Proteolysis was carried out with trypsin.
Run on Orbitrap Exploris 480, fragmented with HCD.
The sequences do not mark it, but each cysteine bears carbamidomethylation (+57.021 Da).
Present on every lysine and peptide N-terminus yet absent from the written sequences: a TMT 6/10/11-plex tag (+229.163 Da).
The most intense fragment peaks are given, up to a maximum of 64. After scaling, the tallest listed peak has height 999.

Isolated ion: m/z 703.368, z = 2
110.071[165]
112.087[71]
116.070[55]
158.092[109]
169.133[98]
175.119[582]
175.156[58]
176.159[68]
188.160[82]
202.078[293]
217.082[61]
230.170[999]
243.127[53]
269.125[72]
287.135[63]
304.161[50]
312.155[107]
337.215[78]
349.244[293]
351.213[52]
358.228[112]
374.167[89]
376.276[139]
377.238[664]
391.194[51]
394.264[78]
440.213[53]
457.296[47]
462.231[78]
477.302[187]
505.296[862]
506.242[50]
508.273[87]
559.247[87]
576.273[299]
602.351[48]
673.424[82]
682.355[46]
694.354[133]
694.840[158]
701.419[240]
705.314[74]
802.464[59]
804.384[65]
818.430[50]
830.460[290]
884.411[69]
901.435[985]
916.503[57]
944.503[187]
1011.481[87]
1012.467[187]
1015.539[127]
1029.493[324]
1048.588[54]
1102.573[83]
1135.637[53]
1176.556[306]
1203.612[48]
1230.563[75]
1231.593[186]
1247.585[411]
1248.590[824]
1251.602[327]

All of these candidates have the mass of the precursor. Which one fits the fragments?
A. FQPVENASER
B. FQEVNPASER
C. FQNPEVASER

It's A: FQPVENASER.

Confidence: 0.99
Fragment ions: 230.170 (cleaved tag), 901.435 (y8), 505.296 (b2), 377.238 (b1), 175.119 (y1), 1029.493 (y9), 576.273 (y5), 349.244 (a1), 830.460 (b5), 701.419 (b4), 1012.467 (y9-NH3), 944.503 (b6), 477.302 (a2), 1015.539 (b7), 158.092 (y1-NH3), 374.167 (y3-NH3), 559.247 (y5-NH3), 1011.481 (y9-H2O), 1102.573 (b8), 673.424 (a4), 462.231 (y4), 705.314 (y6), 112.087 (imm. R-NH3), 884.411 (y8-NH3), 804.384 (y7), 287.135 (y2-NH3), 217.082 (internal SE), 802.464 (a5), 916.503 (a6), 440.213 (internal PVEN), 391.194 (y3), 506.242 (y9-H2O 2+), 304.161 (y2), 602.351 (b3)